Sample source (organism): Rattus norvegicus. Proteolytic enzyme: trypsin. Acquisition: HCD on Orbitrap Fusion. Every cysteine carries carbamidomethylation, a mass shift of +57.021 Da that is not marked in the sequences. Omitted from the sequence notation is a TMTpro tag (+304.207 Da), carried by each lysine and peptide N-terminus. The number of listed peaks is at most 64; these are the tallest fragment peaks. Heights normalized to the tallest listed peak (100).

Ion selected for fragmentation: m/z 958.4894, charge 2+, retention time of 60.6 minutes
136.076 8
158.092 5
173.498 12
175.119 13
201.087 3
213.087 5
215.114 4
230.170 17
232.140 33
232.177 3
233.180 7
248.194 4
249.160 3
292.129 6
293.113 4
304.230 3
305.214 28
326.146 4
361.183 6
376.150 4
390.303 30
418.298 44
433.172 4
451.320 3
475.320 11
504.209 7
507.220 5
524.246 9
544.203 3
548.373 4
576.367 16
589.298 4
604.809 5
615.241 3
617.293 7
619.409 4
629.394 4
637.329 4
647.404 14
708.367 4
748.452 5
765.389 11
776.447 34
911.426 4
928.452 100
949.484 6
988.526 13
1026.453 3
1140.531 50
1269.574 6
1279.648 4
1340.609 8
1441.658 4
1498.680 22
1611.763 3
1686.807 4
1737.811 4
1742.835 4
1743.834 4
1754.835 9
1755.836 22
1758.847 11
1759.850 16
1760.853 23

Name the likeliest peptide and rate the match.
IGTAEPDYGALYEGR
Reliability: 0.99
Next best: none close

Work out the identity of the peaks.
[(136.076, "immonium Y"), (158.092, "y_1-NH3"), (175.119, "y_1"), (201.087, "int(AE)"), (213.087, "int(PD)"), (215.114, "y_2-NH3"), (232.140, "y_2"), (292.129, "int(YGA)"), (293.113, "int(YE)"), (305.214, "intact tag"), (361.183, "y_3"), (376.150, "int(PDY)"), (390.303, "a_1"), (418.298, "b_1"), (433.172, "int(PDYG)"), (475.320, "b_2"), (504.209, "int(PDYGA)"), (507.220, "y_4-NH3"), (524.246, "y_4"), (548.373, "a_3"), (576.367, "b_3"), (617.293, "int(PDYGAL)"), (619.409, "a_4"), (629.394, "b_4-H2O"), (637.329, "y_5"), (647.404, "b_4"), (708.367, "y_6"), (748.452, "a_5"), (765.389, "y_7"), (776.447, "b_5"), (911.426, "y_8-NH3"), (928.452, "y_8"), (949.484, "p-H2O^2"), (988.526, "b_7"), (1026.453, "y_9-NH3"), (1140.531, "y_10"), (1269.574, "y_11"), (1279.648, "b_10"), (1340.609, "y_12"), (1441.658, "y_13"), (1498.680, "y_14")]

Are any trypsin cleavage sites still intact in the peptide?
None.